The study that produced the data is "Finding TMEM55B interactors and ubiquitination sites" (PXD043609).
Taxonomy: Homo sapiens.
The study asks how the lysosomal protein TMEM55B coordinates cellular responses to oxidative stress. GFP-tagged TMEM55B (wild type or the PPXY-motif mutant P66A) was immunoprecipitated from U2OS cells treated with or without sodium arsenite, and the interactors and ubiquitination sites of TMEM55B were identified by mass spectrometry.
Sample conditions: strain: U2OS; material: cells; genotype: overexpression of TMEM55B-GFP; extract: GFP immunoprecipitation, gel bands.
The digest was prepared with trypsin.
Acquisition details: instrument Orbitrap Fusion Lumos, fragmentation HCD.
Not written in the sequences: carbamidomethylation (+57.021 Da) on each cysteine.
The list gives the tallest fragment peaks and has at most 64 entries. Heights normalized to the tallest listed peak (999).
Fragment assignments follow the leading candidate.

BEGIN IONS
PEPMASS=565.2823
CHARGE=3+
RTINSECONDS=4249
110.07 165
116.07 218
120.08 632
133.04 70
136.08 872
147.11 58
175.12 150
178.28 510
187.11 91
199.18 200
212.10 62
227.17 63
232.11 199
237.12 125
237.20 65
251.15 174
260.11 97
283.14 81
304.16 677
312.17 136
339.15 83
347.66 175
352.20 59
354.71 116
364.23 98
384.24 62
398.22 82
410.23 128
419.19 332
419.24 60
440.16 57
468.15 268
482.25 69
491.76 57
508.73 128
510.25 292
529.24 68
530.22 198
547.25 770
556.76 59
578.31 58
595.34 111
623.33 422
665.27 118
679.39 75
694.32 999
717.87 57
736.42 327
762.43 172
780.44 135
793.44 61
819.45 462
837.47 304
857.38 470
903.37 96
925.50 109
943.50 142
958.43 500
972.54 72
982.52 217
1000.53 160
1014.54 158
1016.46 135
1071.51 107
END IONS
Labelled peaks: [(175.12, "y1 +R"), (304.16, "y2 +E"), (419.19, "y3 +D"), (547.25, "y4 +Q"), (694.32, "y5 +F"), (347.66, "y5(2+)"), (857.38, "y6 +Y"), (958.43, "y7 +T"), (1071.51, "y8 +L"), (717.87, "y11(2+) +LHL"), (260.11, "b2 +CV"), (510.25, "b4 +LH"), (623.33, "b5 +L"), (312.17, "b5(2+)"), (736.42, "b6 +L"), (837.47, "b7 +T"), (419.24, "b7(2+)"), (1000.53, "b8 +Y"), (529.24, "y4-18"), (530.22, "y4-17"), (339.15, "y5-17(2+)"), (819.45, "b7-18"), (410.23, "b7-18(2+)"), (982.52, "b8-18"), (491.76, "b8-18(2+)"), (133.04, "a1"), (232.11, "a2"), (482.25, "a4"), (595.34, "a5"), (199.18, "LL-28 internal"), (227.17, "LL internal"), (251.15, "LH internal"), (364.23, "LHL internal"), (110.07, "imm H"), (120.08, "imm F"), (136.08, "imm Y")]
Assignment: CVLHLLTYFQDER
Match confidence: 99%
Mods: only the fixed ones; Molecular formula: C76H116N20O22S; Theoretical neutral mass: 1692.8294 Da; Intensity explained: 75%; Source protein: Nucleoporin NUP188 (NUP188, Q5SRE5); Protein's organism: Homo sapiens; Measured neutral mass: 1692.825 Da; Residues whose order the peaks leave open: C1-V2, L3-H4